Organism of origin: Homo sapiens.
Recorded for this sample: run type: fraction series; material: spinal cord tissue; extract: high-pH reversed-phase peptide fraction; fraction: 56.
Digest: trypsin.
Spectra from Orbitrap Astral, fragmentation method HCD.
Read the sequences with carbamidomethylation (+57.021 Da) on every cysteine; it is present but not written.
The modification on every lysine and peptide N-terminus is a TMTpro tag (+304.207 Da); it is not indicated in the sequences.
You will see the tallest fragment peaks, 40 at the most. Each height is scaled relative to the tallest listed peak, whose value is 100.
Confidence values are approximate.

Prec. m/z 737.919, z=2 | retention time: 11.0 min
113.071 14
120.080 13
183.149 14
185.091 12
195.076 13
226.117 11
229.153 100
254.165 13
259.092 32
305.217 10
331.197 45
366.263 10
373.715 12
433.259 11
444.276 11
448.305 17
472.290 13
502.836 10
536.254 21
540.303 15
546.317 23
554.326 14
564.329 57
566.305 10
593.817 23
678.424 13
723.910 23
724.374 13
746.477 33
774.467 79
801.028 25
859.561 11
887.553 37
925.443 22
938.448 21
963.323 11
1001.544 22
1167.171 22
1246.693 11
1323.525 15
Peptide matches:
#1 ATSPLIEETPI	65%
Ions assigned: 229.153 y(2) | 305.217 cleaved tag | 546.317 b(3)-H2O | 564.329 b(3) | 746.477 a(5) | 774.467 b(5) | 859.561 a(6) | 887.553 b(6) | 1246.693 b(9)